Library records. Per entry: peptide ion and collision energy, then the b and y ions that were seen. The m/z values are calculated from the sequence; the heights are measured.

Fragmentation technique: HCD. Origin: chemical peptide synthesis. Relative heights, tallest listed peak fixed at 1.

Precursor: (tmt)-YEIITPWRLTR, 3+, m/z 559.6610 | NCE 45
MZ 175.119 INT 0.310 = y1
MZ 273.180 INT 0.020 = y4(2+)
MZ 276.167 INT 0.060 = y2
MZ 389.251 INT 0.100 = y3
MZ 393.234 INT 0.180 = b1
MZ 414.746 INT 0.070 = y6(2+)
MZ 465.269 INT 0.020 = y7(2+)
MZ 521.811 INT 0.020 = y8(2+)
MZ 522.276 INT 1.000 = b2
MZ 578.353 INT 0.050 = y9(2+)
MZ 635.360 INT 0.570 = b3
MZ 642.875 INT 0.030 = y10(2+)
MZ 748.444 INT 0.120 = b4
MZ 828.484 INT 0.040 = y6
MZ 849.492 INT 0.030 = b5
MZ 929.532 INT 0.010 = y7
MZ 1042.616 INT 0.020 = y8

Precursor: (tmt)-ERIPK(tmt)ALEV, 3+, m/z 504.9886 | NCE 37
MZ 247.129 INT 0.122 = y2
MZ 258.161 INT 1.000 = b2(2+)
MZ 314.703 INT 0.049 = b3(2+)
MZ 359.213 INT 0.195 = b1
MZ 360.213 INT 0.049 = y3
MZ 363.229 INT 0.049 = b4(2+)
MZ 443.284 INT 0.073 = y6(2+)
MZ 499.826 INT 0.195 = y7(2+)
MZ 515.314 INT 0.171 = b2
MZ 541.858 INT 0.293 = b5(2+)
MZ 577.377 INT 0.342 = b6(2+)
MZ 577.877 INT 0.488 = y8(2+)
MZ 633.919 INT 0.268 = b7(2+)
MZ 698.440 INT 0.293 = b8(2+)
MZ 725.451 INT 0.098 = b4
MZ 788.508 INT 0.073 = y5
MZ 885.561 INT 0.390 = y6
MZ 998.645 INT 0.122 = y7

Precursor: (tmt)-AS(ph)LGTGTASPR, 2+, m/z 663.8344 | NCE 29
MZ 175.119 INT 0.580 = y1
MZ 272.172 INT 0.790 = y2
MZ 301.207 INT 0.910 = b1
MZ 359.204 INT 0.300 = y3
MZ 430.241 INT 0.170 = y4
MZ 468.206 INT 0.540 = b2
MZ 581.290 INT 0.130 = b3
MZ 588.310 INT 0.470 = y6
MZ 638.311 INT 0.160 = b4
MZ 689.358 INT 0.260 = y7
MZ 746.379 INT 0.700 = y8
MZ 859.463 INT 1.000 = y9
MZ 1026.462 INT 0.110 = y10

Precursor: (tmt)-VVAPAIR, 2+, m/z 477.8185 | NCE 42
MZ 175.119 INT 0.970 = y1
MZ 288.203 INT 0.050 = y2
MZ 329.239 INT 0.450 = b1
MZ 428.307 INT 0.490 = b2
MZ 456.293 INT 0.200 = y4
MZ 499.344 INT 1.000 = b3
MZ 527.330 INT 0.130 = y5
MZ 596.397 INT 0.100 = b4
MZ 626.398 INT 0.250 = y6
MZ 667.434 INT 0.440 = b5

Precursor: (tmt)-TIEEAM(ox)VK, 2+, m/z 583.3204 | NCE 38
MZ 147.113 INT 0.490 = y1
MZ 246.181 INT 0.340 = y2
MZ 331.218 INT 0.090 = b1
MZ 393.217 INT 0.080 = y3
MZ 444.302 INT 0.140 = b2
MZ 573.345 INT 0.390 = b3
MZ 702.387 INT 0.800 = b4
MZ 773.424 INT 1.000 = b5
MZ 920.460 INT 0.340 = b6
MZ 1019.528 INT 0.040 = b7

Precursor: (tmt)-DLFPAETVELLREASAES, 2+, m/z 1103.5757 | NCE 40
MZ 345.197 INT 1.000 = b1
MZ 458.281 INT 0.690 = b2
MZ 605.350 INT 0.500 = b3
MZ 702.402 INT 0.020 = b4
MZ 749.342 INT 0.030 = y7
MZ 773.440 INT 0.060 = b5
MZ 807.459 INT 0.020 = b12(2+)
MZ 862.427 INT 0.030 = y8
MZ 902.482 INT 0.070 = b6
MZ 951.015 INT 0.010 = b15(2+)
MZ 975.511 INT 0.090 = y9
MZ 986.533 INT 0.020 = b16(2+)
MZ 1003.530 INT 0.050 = b7
MZ 1051.054 INT 0.020 = b17(2+)
MZ 1102.598 INT 0.020 = b8
MZ 1203.622 INT 0.030 = y11
MZ 1231.641 INT 0.050 = b9
MZ 1304.669 INT 0.070 = y12
MZ 1344.725 INT 0.010 = b10
MZ 1433.712 INT 0.030 = y13
MZ 1504.749 INT 0.030 = y14
MZ 1601.802 INT 0.240 = y15
MZ 1748.870 INT 0.030 = y16
MZ 1861.954 INT 0.030 = y17

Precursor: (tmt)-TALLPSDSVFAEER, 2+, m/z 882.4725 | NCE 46
MZ 175.119 INT 0.500 = y1
MZ 304.162 INT 0.300 = y2
MZ 331.218 INT 0.620 = b1
MZ 402.255 INT 1.000 = b2
MZ 433.204 INT 0.030 = y3
MZ 504.241 INT 0.050 = y4
MZ 515.339 INT 0.600 = b3
MZ 628.423 INT 0.290 = b4
MZ 651.310 INT 0.040 = y5
MZ 750.378 INT 0.020 = y6
MZ 837.410 INT 0.150 = y7
MZ 927.535 INT 0.030 = b7
MZ 1014.567 INT 0.020 = b8
MZ 1039.469 INT 0.010 = y9
MZ 1136.522 INT 0.040 = y10

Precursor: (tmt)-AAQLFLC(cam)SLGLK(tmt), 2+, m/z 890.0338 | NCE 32
MZ 301.207 INT 0.540 = b1
MZ 372.244 INT 0.530 = b2
MZ 376.276 INT 0.940 = y1
MZ 489.360 INT 0.220 = y2
MZ 500.303 INT 1.000 = b3
MZ 546.381 INT 0.840 = y3
MZ 613.387 INT 0.830 = b4
MZ 659.465 INT 0.250 = y4
MZ 746.497 INT 0.480 = y5
MZ 760.456 INT 0.730 = b5
MZ 873.540 INT 0.640 = b6
MZ 906.528 INT 0.750 = y6
MZ 1019.612 INT 0.710 = y7
MZ 1033.570 INT 0.310 = b7
MZ 1120.602 INT 0.260 = b8
MZ 1166.681 INT 0.770 = y8
MZ 1233.686 INT 0.270 = b9
MZ 1279.765 INT 0.380 = y9
MZ 1290.708 INT 0.310 = b10
MZ 1403.792 INT 0.270 = b11
MZ 1407.823 INT 0.290 = y10
MZ 1478.860 INT 0.350 = y11

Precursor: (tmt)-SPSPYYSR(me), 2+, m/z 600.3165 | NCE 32
MZ 189.135 INT 0.440 = y1
MZ 276.167 INT 0.040 = y2
MZ 317.202 INT 1.000 = b1
MZ 350.177 INT 0.040 = y5(2+)
MZ 414.255 INT 0.010 = b2
MZ 439.230 INT 0.030 = y3
MZ 442.219 INT 0.020 = y7(2+)
MZ 501.287 INT 0.200 = b3
MZ 699.346 INT 0.100 = y5
MZ 761.403 INT 0.320 = b5
MZ 786.378 INT 0.040 = y6
MZ 883.431 INT 0.720 = y7
MZ 924.466 INT 0.160 = b6
MZ 1011.498 INT 0.190 = b7